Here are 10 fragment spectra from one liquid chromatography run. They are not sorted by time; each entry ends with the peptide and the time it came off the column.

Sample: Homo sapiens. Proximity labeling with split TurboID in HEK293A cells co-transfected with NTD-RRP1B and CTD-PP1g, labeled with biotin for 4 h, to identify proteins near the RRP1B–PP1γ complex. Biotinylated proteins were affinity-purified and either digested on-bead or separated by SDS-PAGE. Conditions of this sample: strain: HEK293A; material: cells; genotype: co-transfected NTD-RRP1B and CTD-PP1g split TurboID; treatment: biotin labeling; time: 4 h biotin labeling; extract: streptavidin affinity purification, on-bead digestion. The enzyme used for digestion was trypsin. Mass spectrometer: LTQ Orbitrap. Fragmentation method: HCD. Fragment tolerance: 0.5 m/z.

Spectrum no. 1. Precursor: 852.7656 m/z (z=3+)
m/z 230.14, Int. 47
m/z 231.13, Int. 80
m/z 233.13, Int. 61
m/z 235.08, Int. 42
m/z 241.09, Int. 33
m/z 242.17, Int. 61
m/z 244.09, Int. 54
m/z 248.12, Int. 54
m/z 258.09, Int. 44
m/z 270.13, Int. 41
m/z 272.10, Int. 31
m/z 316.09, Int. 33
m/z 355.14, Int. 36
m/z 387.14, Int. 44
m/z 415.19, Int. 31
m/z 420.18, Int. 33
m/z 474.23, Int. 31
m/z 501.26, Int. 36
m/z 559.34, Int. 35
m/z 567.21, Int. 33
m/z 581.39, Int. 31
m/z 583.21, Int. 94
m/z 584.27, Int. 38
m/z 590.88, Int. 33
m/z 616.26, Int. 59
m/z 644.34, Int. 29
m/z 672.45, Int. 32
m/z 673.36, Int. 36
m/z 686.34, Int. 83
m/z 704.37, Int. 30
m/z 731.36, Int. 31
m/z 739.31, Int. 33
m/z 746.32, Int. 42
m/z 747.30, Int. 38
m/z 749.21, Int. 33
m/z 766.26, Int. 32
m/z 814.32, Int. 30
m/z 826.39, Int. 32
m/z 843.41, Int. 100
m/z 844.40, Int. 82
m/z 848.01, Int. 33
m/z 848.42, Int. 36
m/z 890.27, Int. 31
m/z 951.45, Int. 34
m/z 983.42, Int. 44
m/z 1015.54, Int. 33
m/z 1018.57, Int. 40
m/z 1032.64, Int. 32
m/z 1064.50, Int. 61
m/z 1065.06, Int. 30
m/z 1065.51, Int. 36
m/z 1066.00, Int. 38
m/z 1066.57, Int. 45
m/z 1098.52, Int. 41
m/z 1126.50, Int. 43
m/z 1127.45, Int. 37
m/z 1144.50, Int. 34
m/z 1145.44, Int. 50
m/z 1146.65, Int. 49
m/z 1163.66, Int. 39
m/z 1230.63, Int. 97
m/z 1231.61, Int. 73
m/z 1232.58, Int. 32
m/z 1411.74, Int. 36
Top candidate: GDISTKFLSDVYPDGFKGHMLTK 99%
Assignments: 248.12 [y2+] | 686.34 [y6+] | 814.32 [y7+] | 1018.57 [y9+] | 1230.63 [y11+] | 616.26 [y11++] | 848.01 [y15++] | 474.23 [b5+] | 749.21 [b7+] | 1064.50 [b10+] | 1163.66 [b11+] | 1098.52 [b20++] | 258.09 [a3+] | 1231.61 [y11+ 13C]
RT (min): 39.6

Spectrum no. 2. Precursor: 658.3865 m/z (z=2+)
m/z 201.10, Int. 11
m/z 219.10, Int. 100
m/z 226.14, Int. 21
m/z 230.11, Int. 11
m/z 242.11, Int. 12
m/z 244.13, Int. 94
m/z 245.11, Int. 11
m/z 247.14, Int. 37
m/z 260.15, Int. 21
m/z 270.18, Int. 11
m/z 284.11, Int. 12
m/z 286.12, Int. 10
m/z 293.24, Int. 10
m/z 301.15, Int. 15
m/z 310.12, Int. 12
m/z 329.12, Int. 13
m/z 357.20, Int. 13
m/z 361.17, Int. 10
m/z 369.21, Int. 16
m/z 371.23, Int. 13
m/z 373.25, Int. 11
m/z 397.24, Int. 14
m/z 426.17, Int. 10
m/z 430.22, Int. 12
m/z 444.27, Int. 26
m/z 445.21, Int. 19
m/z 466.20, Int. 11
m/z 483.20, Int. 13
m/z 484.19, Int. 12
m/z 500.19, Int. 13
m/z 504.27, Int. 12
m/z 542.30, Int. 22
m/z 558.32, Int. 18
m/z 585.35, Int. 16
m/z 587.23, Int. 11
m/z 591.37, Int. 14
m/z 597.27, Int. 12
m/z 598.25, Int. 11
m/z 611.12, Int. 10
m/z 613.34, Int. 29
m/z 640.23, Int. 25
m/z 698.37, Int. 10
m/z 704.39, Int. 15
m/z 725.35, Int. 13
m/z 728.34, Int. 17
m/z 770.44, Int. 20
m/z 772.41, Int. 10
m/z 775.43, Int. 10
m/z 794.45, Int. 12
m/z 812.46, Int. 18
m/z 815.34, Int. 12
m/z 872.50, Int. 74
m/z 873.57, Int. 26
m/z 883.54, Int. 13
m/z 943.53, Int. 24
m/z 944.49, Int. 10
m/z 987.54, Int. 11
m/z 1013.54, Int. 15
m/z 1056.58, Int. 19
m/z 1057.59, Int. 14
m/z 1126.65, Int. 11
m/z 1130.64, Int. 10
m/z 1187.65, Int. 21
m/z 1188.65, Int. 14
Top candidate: KSIDPALSMLIK 99%
Assignments: 260.15 [y2+] | 373.25 [y3+] | 504.27 [y4+] | 591.37 [y5+] | 704.39 [y6+] | 775.43 [y7+] | 872.50 [y8+] | 987.54 [y9+] | 1187.65 [y11+] | 329.12 [b3+] | 444.27 [b4+] | 725.35 [b7+] | 812.46 [b8+] | 943.53 [b9+] | 1056.58 [b10+] | 426.17 [b4-H2O+] | 794.45 [b8-H2O+] | 301.15 [a3+] | 873.57 [y8+ 13C] | 944.49 [b9+ 13C] | 1057.59 [b10+ 13C] | 1188.65 [y11+ 13C]
RT (min): 36.9

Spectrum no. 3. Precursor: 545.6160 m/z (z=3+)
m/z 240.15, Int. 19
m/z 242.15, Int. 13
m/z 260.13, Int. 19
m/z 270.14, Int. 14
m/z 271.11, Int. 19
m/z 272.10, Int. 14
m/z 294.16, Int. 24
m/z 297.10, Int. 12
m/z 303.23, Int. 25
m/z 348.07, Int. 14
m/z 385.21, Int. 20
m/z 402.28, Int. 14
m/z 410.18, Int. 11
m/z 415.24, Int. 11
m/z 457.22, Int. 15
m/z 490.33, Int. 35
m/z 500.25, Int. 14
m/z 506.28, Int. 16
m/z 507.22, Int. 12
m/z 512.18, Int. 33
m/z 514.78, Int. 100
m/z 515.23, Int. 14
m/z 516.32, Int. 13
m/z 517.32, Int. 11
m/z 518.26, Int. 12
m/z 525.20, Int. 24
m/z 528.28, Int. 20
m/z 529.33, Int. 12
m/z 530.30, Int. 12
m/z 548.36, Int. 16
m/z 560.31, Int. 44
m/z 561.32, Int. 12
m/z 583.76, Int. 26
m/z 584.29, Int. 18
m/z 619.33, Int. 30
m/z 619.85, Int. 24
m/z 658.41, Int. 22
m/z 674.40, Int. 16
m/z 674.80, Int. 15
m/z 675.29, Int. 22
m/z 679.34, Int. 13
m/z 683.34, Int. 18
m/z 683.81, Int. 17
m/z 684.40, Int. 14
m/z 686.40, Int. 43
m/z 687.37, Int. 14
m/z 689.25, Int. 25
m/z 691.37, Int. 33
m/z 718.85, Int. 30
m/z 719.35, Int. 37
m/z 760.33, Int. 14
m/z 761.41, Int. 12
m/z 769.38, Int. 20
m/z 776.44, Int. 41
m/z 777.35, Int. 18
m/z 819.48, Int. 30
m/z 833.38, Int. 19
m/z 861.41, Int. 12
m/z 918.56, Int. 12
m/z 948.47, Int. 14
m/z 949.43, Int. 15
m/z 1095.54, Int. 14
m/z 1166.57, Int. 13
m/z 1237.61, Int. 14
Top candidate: TPAQAAFEKMQEKR 99%
Assignments: 303.23 [y2+] | 560.31 [y4+] | 691.37 [y5+] | 819.48 [y6+] | 948.47 [y7+] | 1095.54 [y8+] | 548.36 [y8++] | 1166.57 [y9+] | 583.76 [y9++] | 1237.61 [y10+] | 619.33 [y10++] | 683.34 [y11++] | 719.35 [y12++] | 512.18 [y13+++] | 270.14 [b3+] | 415.24 [y3-NH3+] | 242.15 [a3+] | 674.40 [y5-NH3+ or y11-H2O++] | 561.32 [y4+ 13C]
RT (min): 21.9

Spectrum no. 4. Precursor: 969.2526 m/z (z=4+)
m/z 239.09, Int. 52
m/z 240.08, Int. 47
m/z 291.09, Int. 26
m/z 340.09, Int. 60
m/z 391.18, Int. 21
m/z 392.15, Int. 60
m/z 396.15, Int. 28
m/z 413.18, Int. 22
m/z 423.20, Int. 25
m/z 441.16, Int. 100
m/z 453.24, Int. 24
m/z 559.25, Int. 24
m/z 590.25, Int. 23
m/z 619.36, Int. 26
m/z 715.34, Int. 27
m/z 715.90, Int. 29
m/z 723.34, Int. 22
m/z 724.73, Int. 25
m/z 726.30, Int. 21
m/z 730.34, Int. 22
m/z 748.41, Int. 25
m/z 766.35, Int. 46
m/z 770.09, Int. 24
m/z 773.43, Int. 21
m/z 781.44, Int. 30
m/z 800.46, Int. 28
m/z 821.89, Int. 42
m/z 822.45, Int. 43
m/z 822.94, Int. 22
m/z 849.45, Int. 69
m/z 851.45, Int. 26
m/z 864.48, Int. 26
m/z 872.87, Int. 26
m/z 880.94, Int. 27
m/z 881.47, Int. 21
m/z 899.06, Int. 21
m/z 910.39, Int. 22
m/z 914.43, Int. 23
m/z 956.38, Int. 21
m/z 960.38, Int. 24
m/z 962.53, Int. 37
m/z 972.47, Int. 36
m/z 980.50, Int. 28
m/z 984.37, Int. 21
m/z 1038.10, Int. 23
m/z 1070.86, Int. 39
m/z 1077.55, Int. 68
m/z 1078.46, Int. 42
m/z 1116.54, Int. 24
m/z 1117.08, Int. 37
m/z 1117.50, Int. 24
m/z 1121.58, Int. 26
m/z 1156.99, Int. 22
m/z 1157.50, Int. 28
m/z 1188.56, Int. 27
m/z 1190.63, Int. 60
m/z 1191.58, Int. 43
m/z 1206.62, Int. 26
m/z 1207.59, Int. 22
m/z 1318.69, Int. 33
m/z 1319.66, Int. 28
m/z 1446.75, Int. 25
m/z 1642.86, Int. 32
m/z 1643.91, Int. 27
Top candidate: AMHTPKPAVSGEKNIYAFMGTPVQKLDLTENLTGSK 99%
Assignments: 291.09 [y3+] | 392.15 [y4+] | 619.36 [y6+] | 748.41 [y7+] | 849.45 [y8+] | 962.53 [y9+] | 1190.63 [y11+] | 1318.69 [y12+] | 1446.75 [y13+] | 773.43 [y14++] | 1642.86 [y15+] | 822.45 [y15++] | 1157.50 [y21++] | 340.09 [b3+] | 441.16 [b4+] | 1206.62 [b12+] | 781.44 [b15++] | 972.47 [b18++] | 1116.54 [b21++] | 730.34 [y7-H2O+] | 423.20 [b4-H2O+] | 1188.56 [b12-H2O+] | 413.18 [a4+] | 1077.55 [y10+ or b11+] | 1191.58 [y11+ 13C] | 1207.59 [b12+ 13C] | 1319.66 [y12+ 13C] | 1643.91 [y15+ 13C]
RT (min): 40.1

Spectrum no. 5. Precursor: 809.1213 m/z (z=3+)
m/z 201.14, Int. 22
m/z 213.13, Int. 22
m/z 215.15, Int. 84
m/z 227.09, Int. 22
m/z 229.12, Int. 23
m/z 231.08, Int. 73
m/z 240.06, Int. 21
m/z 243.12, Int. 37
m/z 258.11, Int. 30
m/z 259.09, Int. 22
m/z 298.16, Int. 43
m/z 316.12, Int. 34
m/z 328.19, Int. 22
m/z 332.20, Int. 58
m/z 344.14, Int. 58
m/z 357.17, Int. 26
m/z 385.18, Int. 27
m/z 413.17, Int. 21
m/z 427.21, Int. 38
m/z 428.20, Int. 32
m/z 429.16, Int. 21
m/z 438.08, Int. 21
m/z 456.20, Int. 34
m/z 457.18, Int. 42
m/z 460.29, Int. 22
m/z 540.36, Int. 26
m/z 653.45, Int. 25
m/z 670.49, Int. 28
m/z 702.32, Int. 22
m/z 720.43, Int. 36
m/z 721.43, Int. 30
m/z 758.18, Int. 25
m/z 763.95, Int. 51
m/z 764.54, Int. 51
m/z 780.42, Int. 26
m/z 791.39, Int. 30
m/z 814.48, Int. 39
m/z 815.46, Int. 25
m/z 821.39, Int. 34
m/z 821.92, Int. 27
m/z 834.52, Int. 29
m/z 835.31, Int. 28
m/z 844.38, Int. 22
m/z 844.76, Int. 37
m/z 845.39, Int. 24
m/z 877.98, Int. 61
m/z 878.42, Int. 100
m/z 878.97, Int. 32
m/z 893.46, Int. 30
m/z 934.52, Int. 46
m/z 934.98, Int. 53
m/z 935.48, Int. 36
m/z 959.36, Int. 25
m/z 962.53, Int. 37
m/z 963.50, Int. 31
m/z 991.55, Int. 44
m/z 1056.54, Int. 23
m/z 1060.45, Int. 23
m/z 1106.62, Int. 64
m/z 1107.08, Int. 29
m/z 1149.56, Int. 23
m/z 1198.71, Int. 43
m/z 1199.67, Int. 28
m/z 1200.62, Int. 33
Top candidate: TLTELILDAQEHVKNPYKGKK 99%
Assignments: 332.20 [y3+] | 460.29 [y4+] | 720.43 [y6+] | 834.52 [y7+] | 962.53 [y8+] | 1198.71 [y10+] | 763.95 [y13++] | 821.39 [y14++] | 878.42 [y15++] | 934.98 [y16++] | 991.55 [y17++] | 215.15 [b2+] | 316.12 [b3+] | 702.32 [y6-H2O+] | 298.16 [b3-H2O+] | 427.21 [b4-H2O+] | 540.36 [b5-H2O+] | 653.45 [b6-H2O+] | 1199.67 [y10+ 13C]
RT (min): 37.2

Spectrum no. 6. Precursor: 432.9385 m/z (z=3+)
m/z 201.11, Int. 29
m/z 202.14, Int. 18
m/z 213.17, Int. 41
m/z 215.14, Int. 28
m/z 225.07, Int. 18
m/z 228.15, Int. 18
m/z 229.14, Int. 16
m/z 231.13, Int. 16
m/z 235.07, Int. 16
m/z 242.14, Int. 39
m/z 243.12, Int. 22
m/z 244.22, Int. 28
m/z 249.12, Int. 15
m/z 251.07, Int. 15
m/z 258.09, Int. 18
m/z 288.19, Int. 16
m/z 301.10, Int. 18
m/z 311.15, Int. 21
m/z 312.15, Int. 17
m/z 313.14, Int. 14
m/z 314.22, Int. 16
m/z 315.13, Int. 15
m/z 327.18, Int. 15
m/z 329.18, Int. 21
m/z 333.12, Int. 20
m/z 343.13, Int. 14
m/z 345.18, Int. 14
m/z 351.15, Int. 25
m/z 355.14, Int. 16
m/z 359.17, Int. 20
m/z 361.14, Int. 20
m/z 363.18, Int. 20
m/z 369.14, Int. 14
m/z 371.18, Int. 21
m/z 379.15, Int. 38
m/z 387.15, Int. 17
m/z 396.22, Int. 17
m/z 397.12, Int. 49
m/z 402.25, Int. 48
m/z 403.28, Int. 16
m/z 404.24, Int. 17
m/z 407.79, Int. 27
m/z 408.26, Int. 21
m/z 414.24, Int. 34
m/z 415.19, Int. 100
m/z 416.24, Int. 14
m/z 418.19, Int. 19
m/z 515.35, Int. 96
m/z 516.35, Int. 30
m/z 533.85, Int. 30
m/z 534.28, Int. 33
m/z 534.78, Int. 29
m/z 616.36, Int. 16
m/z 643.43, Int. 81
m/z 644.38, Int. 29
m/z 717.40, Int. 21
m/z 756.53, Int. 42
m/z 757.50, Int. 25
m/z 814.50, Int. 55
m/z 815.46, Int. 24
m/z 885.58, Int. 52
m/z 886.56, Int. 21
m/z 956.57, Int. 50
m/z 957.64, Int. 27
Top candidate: VLQAELKINIR 99%
Assignments: 288.19 [y2+] | 402.25 [y3+] | 515.35 [y4+] | 643.43 [y5+] | 756.53 [y6+] | 379.15 [y6++] | 885.58 [y7+] | 956.57 [y8+] | 213.17 [b2+] | 403.28 [y3+ 13C] | 516.35 [y4+ 13C] | 644.38 [y5+ 13C] | 757.50 [y6+ 13C] | 886.56 [y7+ 13C] | 957.64 [y8+ 13C]
RT (min): 31.5

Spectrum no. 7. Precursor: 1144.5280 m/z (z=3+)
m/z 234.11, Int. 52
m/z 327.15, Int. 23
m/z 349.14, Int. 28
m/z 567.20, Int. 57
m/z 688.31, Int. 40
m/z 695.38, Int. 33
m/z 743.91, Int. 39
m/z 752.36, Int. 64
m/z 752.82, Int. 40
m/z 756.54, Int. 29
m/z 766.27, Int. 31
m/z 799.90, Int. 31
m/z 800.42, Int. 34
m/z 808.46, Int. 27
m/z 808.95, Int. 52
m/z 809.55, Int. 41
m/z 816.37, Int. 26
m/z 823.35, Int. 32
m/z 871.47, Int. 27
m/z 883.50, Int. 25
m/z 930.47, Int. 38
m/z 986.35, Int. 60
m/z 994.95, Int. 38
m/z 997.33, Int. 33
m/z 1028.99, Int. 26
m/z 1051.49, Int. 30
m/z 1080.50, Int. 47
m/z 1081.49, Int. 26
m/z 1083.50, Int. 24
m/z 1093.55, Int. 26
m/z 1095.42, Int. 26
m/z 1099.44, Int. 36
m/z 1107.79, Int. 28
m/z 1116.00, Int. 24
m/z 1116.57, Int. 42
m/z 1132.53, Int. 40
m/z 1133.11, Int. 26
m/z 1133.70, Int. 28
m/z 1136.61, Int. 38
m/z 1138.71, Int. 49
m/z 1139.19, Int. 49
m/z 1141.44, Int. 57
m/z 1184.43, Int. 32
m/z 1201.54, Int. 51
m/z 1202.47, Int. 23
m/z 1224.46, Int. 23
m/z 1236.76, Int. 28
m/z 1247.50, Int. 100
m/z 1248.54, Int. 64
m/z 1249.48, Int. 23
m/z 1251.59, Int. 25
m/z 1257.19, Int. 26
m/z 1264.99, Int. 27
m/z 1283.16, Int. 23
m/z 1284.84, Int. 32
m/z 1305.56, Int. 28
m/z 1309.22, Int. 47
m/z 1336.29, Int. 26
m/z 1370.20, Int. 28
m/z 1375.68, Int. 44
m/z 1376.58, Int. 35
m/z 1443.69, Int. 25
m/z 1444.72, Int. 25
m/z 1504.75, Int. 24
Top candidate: STSHFRTGEEDKKINEELESQYQQSMDSK 99%
Assignments: 234.11 [y2+] | 349.14 [y3+] | 567.20 [y5+] | 695.38 [y6+] | 823.35 [y7+] | 986.35 [y8+] | 1201.54 [y10+] | 1443.69 [y12+] | 1028.99 [y17++] | 1132.53 [b10+] | 1247.50 [b11+] | 1375.68 [b12+] | 752.36 [b13++] | 808.95 [b14++] | 930.47 [b16++] | 994.95 [b17++] | 1051.49 [b18++] | 1116.00 [b19++] | 816.37 [b21+++] | 1305.56 [b22++] | 799.90 [b14-H2O++] | 688.31 [b12++ or a6+] | 1138.71 [parent-H2O+++] | 1202.47 [y10+ 13C] | 1248.54 [b11+ 13C] | 1376.58 [b12+ 13C] | 1444.72 [y12+ 13C]
RT (min): 30.7

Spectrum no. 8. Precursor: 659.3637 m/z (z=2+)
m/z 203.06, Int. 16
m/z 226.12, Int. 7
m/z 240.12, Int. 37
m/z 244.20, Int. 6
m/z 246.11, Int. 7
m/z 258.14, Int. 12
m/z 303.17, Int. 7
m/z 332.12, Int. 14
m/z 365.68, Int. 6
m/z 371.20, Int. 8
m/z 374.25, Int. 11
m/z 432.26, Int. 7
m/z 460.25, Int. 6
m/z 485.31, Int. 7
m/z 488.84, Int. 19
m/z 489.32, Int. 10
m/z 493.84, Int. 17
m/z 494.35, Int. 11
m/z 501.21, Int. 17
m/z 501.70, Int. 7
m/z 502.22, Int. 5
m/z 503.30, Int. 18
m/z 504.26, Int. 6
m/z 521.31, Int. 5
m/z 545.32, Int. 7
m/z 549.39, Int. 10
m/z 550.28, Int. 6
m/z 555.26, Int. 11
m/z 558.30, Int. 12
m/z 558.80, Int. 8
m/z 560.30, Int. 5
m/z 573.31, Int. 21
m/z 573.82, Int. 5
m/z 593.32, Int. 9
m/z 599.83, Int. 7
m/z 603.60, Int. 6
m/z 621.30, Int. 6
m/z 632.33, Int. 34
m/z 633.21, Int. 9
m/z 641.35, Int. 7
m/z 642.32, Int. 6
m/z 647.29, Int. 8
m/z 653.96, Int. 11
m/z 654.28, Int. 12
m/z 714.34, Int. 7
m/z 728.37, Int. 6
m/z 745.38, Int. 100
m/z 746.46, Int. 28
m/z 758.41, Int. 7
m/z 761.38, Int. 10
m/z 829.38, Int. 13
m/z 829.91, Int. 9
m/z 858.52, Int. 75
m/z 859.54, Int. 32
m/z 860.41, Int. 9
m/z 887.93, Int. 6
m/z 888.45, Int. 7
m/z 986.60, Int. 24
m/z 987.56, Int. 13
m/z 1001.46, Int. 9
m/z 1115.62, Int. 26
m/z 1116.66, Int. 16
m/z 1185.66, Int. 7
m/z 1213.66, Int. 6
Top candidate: AMEKILEEKAR 99%
Assignments: 246.11 [y2+] | 374.25 [y3+] | 503.30 [y4+] | 632.33 [y5+] | 745.38 [y6+] | 858.52 [y7+] | 986.60 [y8+] | 493.84 [y8++] | 1115.62 [y9+] | 558.30 [y9++] | 203.06 [b2+] | 332.12 [b3+] | 460.25 [b4+] | 573.31 [b5+] | 485.31 [y4-H2O+] | 728.37 [y6-NH3+] | 549.39 [y9-H2O++] | 555.26 [b5-H2O+] | 432.26 [a4+] | 545.32 [a5+] | 504.26 [y4+ 13C] | 633.21 [y5+ 13C] | 746.46 [y6+ 13C] | 859.54 [y7+ 13C] | 987.56 [y8+ 13C] | 1116.66 [y9+ 13C]
RT (min): 18.8

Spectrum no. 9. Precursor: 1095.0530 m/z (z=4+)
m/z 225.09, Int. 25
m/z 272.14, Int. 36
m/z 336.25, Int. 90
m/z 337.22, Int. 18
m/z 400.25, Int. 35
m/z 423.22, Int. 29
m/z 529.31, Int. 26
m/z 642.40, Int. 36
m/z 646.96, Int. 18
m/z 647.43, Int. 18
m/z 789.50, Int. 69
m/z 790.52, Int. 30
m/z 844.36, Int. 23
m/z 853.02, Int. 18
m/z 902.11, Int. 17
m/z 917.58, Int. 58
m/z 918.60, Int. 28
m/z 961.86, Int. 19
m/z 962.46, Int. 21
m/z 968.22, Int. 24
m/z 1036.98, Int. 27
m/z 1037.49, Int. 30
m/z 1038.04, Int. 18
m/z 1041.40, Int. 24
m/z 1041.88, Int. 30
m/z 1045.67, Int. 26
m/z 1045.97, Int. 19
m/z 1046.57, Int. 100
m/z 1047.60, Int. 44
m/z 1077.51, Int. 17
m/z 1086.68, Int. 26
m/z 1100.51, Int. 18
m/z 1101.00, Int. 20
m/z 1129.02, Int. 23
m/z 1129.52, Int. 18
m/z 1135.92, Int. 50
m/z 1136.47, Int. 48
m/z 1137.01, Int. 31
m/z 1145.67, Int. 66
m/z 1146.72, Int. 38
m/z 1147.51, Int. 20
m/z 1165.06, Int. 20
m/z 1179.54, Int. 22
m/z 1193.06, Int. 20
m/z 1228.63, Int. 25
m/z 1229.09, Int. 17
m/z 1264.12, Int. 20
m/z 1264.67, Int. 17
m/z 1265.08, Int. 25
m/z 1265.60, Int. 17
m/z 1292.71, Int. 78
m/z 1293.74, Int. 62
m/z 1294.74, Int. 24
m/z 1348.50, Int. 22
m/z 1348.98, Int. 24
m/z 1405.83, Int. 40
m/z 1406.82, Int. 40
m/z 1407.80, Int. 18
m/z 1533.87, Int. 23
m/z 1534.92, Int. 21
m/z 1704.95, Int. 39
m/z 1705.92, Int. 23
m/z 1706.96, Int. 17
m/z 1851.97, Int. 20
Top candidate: VVHSYEELEENYTRAYSEALAAFGNGALFVEKFIEKPR 99%
Assignments: 272.14 [y2+] | 400.25 [y3+] | 529.31 [y4+] | 642.40 [y5+] | 789.50 [y6+] | 917.58 [y7+] | 1046.57 [y8+] | 1145.67 [y9+] | 1292.71 [y10+] | 646.96 [y10++] | 1405.83 [y11+] | 1533.87 [y13+] | 1704.95 [y15+] | 1851.97 [y16+] | 1264.67 [y33+++] | 336.25 [b3+] | 423.22 [b4+] | 844.36 [b7+] | 1100.51 [b18++] | 1135.92 [b19++] | 853.02 [y15++ or y23+++] | 790.52 [y6+ 13C] | 918.60 [y7+ 13C] | 1047.60 [y8+ 13C] | 1146.72 [y9+ 13C] | 1293.74 [y10+ 13C] | 1406.82 [y11+ 13C] | 1534.92 [y13+ 13C] | 1705.92 [y15+ 13C]
RT (min): 50.0

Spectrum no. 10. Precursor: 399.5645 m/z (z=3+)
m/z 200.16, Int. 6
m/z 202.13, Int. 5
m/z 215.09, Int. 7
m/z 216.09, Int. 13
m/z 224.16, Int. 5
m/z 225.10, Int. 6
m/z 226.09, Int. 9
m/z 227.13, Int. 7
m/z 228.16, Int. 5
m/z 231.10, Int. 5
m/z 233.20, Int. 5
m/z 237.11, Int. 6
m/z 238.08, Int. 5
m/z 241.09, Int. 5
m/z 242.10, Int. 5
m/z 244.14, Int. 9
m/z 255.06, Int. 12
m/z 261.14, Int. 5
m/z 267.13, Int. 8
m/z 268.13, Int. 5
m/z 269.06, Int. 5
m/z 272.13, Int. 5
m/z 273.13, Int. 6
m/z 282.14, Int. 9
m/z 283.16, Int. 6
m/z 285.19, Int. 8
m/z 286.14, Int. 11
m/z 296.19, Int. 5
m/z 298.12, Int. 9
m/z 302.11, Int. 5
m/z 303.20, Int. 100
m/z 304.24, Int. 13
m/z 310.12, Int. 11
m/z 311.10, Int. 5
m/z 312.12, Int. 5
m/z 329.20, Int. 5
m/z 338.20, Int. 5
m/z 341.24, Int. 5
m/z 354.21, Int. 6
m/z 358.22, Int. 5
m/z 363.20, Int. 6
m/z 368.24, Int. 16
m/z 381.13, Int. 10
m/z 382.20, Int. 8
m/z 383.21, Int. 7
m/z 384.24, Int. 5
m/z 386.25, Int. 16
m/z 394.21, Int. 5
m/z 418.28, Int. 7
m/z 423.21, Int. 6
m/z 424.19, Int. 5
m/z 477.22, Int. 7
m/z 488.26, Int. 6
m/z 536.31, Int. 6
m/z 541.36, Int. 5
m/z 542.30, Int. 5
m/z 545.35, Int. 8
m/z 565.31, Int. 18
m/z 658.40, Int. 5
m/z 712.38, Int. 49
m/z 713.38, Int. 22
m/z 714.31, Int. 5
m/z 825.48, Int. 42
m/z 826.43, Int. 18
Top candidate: VGSKLFFDKR 99%
Assignments: 303.20 [y2+] | 418.28 [y3+] | 565.31 [y4+] | 712.38 [y5+] | 825.48 [y6+] | 244.14 [b3+] | 285.19 [y2-H2O+] | 286.14 [y2-NH3+] | 226.09 [b3-H2O+] | 354.21 [b4-H2O+] | 381.13 [b7-H2O++] | 216.09 [a3+] | 713.38 [y5+ 13C] | 826.43 [y6+ 13C]
RT (min): 21.2